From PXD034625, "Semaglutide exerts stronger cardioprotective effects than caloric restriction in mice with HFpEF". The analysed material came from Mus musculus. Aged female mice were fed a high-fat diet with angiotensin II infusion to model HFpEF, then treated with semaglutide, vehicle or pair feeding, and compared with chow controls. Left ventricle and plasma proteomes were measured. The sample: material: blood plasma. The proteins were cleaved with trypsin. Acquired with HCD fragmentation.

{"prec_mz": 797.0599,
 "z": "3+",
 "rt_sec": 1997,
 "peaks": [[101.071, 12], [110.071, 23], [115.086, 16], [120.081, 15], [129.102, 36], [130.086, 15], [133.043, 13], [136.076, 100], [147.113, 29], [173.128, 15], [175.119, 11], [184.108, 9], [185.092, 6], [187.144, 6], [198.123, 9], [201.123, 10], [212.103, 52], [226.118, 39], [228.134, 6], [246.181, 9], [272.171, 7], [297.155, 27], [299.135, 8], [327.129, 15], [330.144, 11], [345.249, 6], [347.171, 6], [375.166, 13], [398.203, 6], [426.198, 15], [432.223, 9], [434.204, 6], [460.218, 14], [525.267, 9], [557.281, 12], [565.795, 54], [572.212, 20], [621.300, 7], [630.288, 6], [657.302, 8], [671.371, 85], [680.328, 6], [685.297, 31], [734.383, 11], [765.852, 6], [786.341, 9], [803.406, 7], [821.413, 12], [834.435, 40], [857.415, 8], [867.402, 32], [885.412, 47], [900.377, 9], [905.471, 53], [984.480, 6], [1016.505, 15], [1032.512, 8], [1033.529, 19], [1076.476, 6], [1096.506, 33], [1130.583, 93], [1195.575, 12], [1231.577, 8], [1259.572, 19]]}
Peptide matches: {"TM[+15.9949]HGEILSPNYPQAYPNDVVK": 0.80, "TMH[+15.9949]GEILSPNYPQAYPNDVVK": 0.10}
Peak assignments (best match): imm(Q) at 101.07, imm(H) at 110.07, y1-H2O at 129.10, y1-NH3 at 130.09, imm(Y) at 136.08, y1 at 147.11, y3^2 at 173.13, int(PN-CO) at 184.11, b2-CH4SO at 185.09, int(PQ-CO) at 198.12, int(LS) at 201.12, int(PN) at 212.10, int(PQ) at 226.12, y2 at 246.18, int(PQA) at 297.16, int(SPN) at 299.14, int(PND) at 327.13, y3 at 345.25, int(PNY) at 375.17, int(PNDV) at 426.20, b8-H2O^2 at 434.20, int(YPQA) at 460.22, int(PNDVV) at 525.27, y10-NH3^2 at 557.28, y10^2 at 565.80, b5 at 572.21, b6-CH4SO at 621.30, b11^2 at 630.29, a6 at 657.30, y6 at 671.37, b6 at 685.30, b7-CH4SO at 734.38, b8-CH4SO at 821.41, y7 at 834.44, a8 at 857.42, b8-H2O at 867.40, b8 at 885.41, y8 at 905.47, y9-NH3 at 1016.51, b10-CH4SO at 1032.51, y9 at 1033.53, b10 at 1096.51, y10 at 1130.58, b11-CH4SO at 1195.58, a11 at 1231.58, b11 at 1259.57